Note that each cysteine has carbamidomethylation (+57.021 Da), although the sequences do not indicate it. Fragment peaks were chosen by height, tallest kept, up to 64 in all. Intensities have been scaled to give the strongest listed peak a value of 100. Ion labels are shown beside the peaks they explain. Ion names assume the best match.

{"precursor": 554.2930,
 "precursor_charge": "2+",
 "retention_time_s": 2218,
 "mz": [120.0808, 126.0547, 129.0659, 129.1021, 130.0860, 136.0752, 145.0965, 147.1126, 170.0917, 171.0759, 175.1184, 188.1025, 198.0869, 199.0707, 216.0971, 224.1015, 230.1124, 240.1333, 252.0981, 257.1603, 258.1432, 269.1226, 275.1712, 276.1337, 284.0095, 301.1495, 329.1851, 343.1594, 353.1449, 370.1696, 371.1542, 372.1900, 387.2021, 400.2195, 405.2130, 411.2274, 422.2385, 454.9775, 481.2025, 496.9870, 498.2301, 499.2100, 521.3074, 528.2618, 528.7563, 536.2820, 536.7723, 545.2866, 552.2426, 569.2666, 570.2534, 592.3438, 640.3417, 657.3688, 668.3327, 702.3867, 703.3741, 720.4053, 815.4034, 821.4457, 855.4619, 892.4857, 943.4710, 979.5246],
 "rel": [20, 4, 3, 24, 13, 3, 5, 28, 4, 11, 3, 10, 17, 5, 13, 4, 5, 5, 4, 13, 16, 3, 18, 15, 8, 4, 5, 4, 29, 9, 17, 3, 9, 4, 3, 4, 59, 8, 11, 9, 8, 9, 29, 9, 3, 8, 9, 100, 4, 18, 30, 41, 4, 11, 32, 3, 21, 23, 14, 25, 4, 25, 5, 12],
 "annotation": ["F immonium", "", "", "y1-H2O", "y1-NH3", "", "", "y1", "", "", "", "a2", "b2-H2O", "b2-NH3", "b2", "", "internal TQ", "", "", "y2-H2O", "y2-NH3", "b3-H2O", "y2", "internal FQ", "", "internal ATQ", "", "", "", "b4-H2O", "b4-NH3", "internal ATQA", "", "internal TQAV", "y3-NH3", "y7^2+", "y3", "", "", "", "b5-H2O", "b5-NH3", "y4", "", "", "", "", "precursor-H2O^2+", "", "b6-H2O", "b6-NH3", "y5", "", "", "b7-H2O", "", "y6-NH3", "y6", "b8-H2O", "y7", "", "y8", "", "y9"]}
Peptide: QSATQAVFQK - 99%
PTMs: none
Calculated mass: 1106.5720 Da
Precursor mass error: -0.5 ppm
Matched intensity: 79%
Backbone bonds with an ion: 9 of 9
Protein match: Geranylgeranyl transferase type-2 subunit alpha (RABGGTA, Q92696)
Location: 29-38
Protein's organism: Homo sapiens
Observed mass: 1106.571 Da
Order not fixed by the main ion series: none

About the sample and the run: The sample is from Homo sapiens. Ions fragmented via HCD.